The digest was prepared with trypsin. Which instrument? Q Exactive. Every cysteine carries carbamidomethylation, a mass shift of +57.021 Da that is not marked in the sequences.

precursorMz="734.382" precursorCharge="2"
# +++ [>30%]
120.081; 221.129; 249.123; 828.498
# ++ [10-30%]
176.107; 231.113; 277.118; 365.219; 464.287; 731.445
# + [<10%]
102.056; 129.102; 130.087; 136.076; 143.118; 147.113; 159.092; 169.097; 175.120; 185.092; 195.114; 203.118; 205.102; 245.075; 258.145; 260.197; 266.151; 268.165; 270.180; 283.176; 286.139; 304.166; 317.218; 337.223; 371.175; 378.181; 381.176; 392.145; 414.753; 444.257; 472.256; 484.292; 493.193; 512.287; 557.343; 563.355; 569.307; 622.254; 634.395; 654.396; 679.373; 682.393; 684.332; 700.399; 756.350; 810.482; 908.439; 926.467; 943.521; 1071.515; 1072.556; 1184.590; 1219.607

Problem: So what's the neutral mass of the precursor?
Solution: 1466.749 Da, found by subtracting 1.00728 from the m/z and multiplying the difference by 2.

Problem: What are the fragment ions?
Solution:
| m/z | ion |
|---|---|
| 102.056 | imm. E |
| 120.081 | imm. F |
| 129.102 | y1-H2O |
| 130.087 | y1-NH3 |
| 147.113 | y1 |
| 169.097 | int(PA) |
| 195.114 | int(PP) |
| 221.129 | a2 |
| 231.113 | b2-H2O |
| 245.075 | int(ED) |
| 249.123 | b2 |
| 260.197 | y2 |
| 266.151 | int(PPA) |
| 268.165 | int(PAV) |
| 277.118 | int(FE) |
| 304.166 | int(VFG) |
| 317.218 | y3 |
| 365.219 | int(PPAV) |
| 378.181 | b3-H2O |
| 381.176 | int(DPPA) |
| 392.145 | int(FED) |
| 414.753 | y8++ |
| 464.287 | y4 |
| 472.256 | int(PAVFG) |
| 493.193 | int(TFED) |
| 512.287 | int(PPAVF) |
| 563.355 | y5 |
| 569.307 | int(PPAVFG) |
| 622.254 | b5-H2O |
| 634.395 | y6 |
| 731.445 | y7 |
| 828.498 | y8 |
| 943.521 | y9 |

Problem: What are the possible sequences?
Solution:
#1 FTFEDPPAVFGIK, probability 99%

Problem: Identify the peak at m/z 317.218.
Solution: The peak at m/z 317.218 is the ion y3, which here means the last 3 residues (GIK), charge 1+.